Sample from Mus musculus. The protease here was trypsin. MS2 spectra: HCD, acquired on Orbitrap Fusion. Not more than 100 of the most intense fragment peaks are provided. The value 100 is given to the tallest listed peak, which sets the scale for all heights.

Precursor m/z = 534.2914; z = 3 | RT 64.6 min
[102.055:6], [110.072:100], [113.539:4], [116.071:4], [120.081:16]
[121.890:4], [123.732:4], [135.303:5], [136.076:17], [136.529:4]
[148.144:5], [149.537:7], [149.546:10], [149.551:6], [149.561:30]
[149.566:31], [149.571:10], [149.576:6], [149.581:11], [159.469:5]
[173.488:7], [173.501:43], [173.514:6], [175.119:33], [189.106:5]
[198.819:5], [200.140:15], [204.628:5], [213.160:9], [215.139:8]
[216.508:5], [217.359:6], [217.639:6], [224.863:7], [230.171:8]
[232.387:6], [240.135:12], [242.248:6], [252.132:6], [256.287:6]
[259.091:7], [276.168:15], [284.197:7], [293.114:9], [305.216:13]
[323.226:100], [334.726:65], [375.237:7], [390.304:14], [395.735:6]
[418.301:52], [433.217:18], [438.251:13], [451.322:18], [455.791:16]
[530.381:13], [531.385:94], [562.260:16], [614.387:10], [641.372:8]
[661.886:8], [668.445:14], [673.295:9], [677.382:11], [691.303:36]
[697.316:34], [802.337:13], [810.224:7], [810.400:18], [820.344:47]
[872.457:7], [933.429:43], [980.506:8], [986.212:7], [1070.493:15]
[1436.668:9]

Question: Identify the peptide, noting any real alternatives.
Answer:
  [TMTpro]-IIHLEEEGGSGR - very strong, 99%

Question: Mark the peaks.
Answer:
y(1)+	175.119
y(5)+	433.217
y(6)+	562.260
y(7)+	691.303
y(8)+	820.344
y(9)+	933.429
y(10)+	1070.493
b(1)+	418.301
b(2)+	531.385
b(3)+	668.445
b(3)++	334.726
b(5)++	455.791
y(7)-H2O+	673.295
y(8)-H2O+	802.337
a(1)+	390.304
int EE	259.091
immonium E	102.055
immonium H	110.072
whole tag	305.216

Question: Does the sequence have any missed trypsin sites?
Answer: Zero.

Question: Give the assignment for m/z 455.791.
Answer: The peak at m/z 455.791 is the ion b(5)++, which here means the first 5 residues (IIHLE), charge 2+.

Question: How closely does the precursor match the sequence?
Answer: By calculation the m/z is 534.2920, which means an error of -1.1 ppm.

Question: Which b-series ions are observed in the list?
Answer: b1, b2, b3 and b5.